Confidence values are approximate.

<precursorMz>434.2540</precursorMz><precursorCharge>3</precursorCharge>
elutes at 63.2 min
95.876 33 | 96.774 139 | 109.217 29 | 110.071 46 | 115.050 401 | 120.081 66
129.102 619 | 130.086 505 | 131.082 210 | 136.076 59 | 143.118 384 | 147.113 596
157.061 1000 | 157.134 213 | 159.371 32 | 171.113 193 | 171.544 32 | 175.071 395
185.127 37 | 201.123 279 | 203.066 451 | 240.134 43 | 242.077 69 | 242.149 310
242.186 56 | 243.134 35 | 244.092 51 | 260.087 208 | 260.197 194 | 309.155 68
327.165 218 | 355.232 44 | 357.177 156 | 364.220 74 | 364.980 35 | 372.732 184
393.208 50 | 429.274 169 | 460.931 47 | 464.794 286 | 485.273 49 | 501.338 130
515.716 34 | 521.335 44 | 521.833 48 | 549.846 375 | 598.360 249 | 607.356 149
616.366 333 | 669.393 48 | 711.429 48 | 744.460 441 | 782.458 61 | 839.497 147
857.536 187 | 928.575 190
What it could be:
- SDGLALKDQLIK 99%
Modifications: none; Formula: C57H101N15O19; Calculated monoisotopic mass: 1299.7398 Da; Backbone bonds with an ion: 10 of 11; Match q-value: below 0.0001; Protein: Uncharacterized membrane protein YhaH (yhaH, O07516); Species: Bacillus subtilis; Measured neutral mass: 1299.740 Da; Order not fixed by the main ion series: Q9-L10
Ions assigned:
m/z 129.102: y1-H2O
m/z 130.086: y1-NH3
m/z 143.118: internal GL-CO
m/z 147.113: y1
m/z 157.134: internal LA-CO
m/z 171.113: internal GL
m/z 175.071: a2
m/z 185.127: internal LA
m/z 203.066: b2
m/z 242.077: b3-H2O
m/z 242.149: internal QL
m/z 242.186: y2-H2O
m/z 244.092: internal DQ
m/z 260.087: b3
m/z 260.197: y2
m/z 355.232: internal QLI
m/z 357.177: internal DQL
m/z 364.220: y6-NH3^2+
m/z 372.732: y6^2+
m/z 429.274: y7^2+
m/z 464.794: y8^2+
m/z 485.273: internal LKDQ
m/z 501.338: y4
m/z 521.335: y9^2+
m/z 521.833: y9^2+ 13C
m/z 549.846: y10^2+
m/z 598.360: y5-H2O
m/z 607.356: y11^2+
m/z 616.366: y5
m/z 744.460: y6
m/z 857.536: y7
m/z 928.575: y8

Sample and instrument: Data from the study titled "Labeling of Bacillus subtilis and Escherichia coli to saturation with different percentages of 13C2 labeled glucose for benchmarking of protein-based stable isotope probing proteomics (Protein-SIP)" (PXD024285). Organisms in this study: Escherichia coli and Bacillus subtilis subsp. subtilis 6051-HGW. The protein sample was treated with trypsin for digestion. Instrument = Q Exactive Plus; fragmentation = HCD.